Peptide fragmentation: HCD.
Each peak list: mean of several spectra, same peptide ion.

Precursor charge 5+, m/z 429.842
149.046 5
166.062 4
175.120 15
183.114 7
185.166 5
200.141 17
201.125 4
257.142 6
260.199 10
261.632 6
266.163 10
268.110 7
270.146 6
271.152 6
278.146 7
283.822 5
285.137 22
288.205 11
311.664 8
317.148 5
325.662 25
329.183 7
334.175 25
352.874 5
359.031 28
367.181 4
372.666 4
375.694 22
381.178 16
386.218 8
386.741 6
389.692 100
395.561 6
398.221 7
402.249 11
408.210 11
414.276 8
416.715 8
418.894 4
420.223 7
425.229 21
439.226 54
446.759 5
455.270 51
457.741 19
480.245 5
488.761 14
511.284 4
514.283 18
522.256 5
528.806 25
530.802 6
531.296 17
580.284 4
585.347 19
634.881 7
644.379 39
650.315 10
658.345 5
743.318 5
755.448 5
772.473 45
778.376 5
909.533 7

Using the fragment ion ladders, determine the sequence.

The precursor at m/z 429.842 with charge 5+ has a neutral mass of 2144.174 Da.

y series read C-terminus first; origin at water plus a proton (19.018):
y1 175.120: +156.102 = R
y2 288.205: +113.085 = L/I
y3 402.249: +114.044 = N
y4 531.296: +129.047 = E
y5 644.379: +113.083 = L/I
y6 772.473: +128.094 = K
y7 909.533: +137.060 = H
What is left from the last y ion to MH+: 1235.65 = an unread stretch

For the b series, read from the N-terminus and start from a proton (1.007):
b2 271.152: +270.145 = a gap that may be N + R (this step gives no order)
b3 408.210: +137.058 = H
b4 522.256: +114.046 = N
b5 650.315: +128.059 = Q
b6 778.376: +128.061 = Q

b 778.376 plus y 909.533 differs from the neutral mass plus two protons by 458.28 = an unread stretch

These steps get as far as {270.145}HNQQ{458.28}HKLENLR, leaving the gaps open. Each L may be isoleucine.

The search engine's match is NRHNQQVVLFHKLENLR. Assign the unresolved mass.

NR weighs 270.144, for the gap of 270.145.
VVLF weighs 458.289, for the gap of 458.28.
Peptide mass: 2144.172 Da (calculated).

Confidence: 0.99
Explained peaks: 175.12 y1+, 257.14 y4-H2O++, 261.63 b4++, 266.16 internal HK, 271.15 b2+, 285.14 internal FH, 288.21 y2+, 317.15 b5-NH3++, 325.66 b5++, 352.87 y8+++, 381.18 b6-NH3++, 386.74 y6++, 389.69 b6++, 398.22 internal LFH, 402.25 y3+, 408.21 b3+, 439.23 b7++, 446.76 y7-NH3++, 455.27 y7++, 480.25 b8-NH3++, 488.76 b8++, 522.26 b4+, 528.81 y8++, 531.30 y4+, 585.35 y9++, 634.88 y10++, 644.38 y5+, 650.32 b5+, 755.45 y6-NH3+, 772.47 y6+, 778.38 b6+, 909.53 y7+